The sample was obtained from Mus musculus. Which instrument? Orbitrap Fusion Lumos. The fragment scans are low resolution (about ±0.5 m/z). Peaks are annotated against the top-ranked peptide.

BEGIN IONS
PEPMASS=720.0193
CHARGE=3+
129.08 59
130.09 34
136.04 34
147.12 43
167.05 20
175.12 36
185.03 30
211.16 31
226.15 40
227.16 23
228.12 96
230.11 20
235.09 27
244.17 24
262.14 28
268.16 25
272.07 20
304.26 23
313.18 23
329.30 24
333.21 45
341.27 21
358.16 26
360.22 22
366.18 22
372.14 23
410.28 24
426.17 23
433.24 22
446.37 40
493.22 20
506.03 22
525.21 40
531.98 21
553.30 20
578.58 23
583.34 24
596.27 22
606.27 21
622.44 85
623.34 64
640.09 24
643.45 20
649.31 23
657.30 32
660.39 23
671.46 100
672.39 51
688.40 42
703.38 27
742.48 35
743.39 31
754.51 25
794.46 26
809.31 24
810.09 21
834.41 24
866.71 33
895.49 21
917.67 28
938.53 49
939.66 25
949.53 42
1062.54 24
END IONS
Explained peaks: 147.12 y1; 262.14 y2; 333.21 y3; 446.37 y4; 671.46 y7; 742.48 y8; 938.53 y10; 578.58 y16³⁺; 228.12 b2; 329.30 b3; 426.17 b4; 129.08 y1-H2O; 244.17 y2-H2O; 211.16 b2-NH3; 703.38 b6-H2O; 493.22 b9-H3PO4²⁺; 866.71 y17-H3PO4²⁺ or y16²⁺; 672.39 y7+i; 939.66 y10+i
Top candidate: VQTPQS[Phospho]PHQHPVAPGAIADK, fairly confident, 90% / VQT[Phospho]PQSPHQHPVAPGAIADK, doubtful, 10%
Modifications: phosphorylation on S6 | Molecular formula: C91H145N28O31P | Theoretical neutral mass: 2157.0368 Da | Precursor error: -0.3 ppm | Explained intensity: 38% | Protein match: IQ motif and SEC7 domain-containing protein 3 (Iqsec3, Q3TES0) | Observed mass: 2157.036 Da